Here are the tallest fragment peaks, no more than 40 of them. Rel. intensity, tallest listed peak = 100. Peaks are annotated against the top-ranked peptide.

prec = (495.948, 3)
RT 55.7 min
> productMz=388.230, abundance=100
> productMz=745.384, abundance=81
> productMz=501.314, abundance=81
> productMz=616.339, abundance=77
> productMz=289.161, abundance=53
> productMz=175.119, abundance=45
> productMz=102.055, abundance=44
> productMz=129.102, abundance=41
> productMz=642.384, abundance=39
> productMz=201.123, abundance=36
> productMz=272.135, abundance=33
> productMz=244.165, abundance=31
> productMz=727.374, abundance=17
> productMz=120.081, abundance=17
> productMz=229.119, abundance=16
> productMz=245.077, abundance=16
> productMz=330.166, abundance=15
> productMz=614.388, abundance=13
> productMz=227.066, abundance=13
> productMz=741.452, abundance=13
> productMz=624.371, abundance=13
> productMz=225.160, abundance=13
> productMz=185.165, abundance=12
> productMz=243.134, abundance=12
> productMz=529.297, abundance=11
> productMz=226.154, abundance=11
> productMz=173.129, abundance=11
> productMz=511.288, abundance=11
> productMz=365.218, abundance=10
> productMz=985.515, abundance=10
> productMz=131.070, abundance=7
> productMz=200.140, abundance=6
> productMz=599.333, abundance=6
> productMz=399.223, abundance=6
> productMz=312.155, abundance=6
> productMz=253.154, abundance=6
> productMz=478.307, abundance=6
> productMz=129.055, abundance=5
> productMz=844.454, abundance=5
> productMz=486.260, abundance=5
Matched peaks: y1 = 175.119 | y2 = 289.161 | y3 = 388.230 | b2 = 201.123 | y2-NH3 = 272.135 | a2 = 173.129
Top hit: LSRRSISSPNVNR
Match confidence: high
Other candidates: none in contention
Modified residues: none | Molecular formula: C60H108N24O20 | Explained intensity: 29% | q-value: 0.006 | Protein: Kinesin-like protein KIF13B (KIF13B, Q9NQT8) | Protein positions: 1375-1387 | Organism: Homo sapiens | Neutral mass: 1484.822 Da | Residues the ladder does not order: L1-S2, R3-N10

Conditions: Sampled organism(s): Homo sapiens. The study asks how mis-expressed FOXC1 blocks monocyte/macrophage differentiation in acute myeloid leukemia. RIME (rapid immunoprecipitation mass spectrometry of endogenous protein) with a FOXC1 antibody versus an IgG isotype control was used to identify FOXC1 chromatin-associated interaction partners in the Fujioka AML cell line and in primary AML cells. Sample conditions: strain: Fujioka; material: cultured cells, crosslinked nuclear lysate; clinical group: acute myeloid leukemia; treatment: FOXC1 antibody pull-down; extract: RIME immunoprecipitate. Peptides were produced with trypsin as the protease. Peptides were fragmented with HCD and the spectra were recorded on Q Exactive.